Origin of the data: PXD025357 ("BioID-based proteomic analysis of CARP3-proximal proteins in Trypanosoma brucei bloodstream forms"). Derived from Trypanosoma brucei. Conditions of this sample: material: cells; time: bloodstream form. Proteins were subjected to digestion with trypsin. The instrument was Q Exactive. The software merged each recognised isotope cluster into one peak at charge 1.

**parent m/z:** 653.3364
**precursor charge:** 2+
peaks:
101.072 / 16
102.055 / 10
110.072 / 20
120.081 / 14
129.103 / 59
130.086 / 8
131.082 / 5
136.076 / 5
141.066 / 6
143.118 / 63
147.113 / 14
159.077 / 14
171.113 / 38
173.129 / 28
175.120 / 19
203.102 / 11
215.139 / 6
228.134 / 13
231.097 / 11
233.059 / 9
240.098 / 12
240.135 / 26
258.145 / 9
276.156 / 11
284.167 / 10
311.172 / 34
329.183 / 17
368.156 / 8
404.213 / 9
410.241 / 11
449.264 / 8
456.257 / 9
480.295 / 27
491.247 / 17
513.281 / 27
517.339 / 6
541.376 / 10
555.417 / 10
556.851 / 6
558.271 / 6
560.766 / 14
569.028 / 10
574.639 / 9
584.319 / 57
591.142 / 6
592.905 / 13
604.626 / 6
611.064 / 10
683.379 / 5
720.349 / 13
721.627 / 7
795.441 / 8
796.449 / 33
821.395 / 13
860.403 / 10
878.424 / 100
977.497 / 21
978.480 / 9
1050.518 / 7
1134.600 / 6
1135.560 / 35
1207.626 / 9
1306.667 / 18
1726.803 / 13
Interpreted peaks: 878.424 = y10, 143.118 = a2, 171.113 = b2, 1135.560 = y13, 311.172 = b4-H2O, 977.497 = y11, 491.247 = y5, 329.183 = b4, 720.349 = y8, 228.134 = b3, 821.395 = y9, 410.241 = b5-H2O, 276.156 = y2, 102.055 = Imm-E, 860.403 = y10-H2O, 404.213 = y4, 258.145 = y2-H2O
Interpretation: AVGTVGTSAASGAKE [0.99]
Chemical formula: C53H92N16O22 | Monoisotopic mass: 1304.6572 Da | Precursor mass error: +0.8 ppm | Cleavages seen: 9 of 14 | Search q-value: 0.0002 | Protein match: S-adenosylmethionine decarboxylase proenzyme (P50244) | Protein positions: 356-370 | Species: Trypanosoma brucei | Measured neutral mass: 1304.658 Da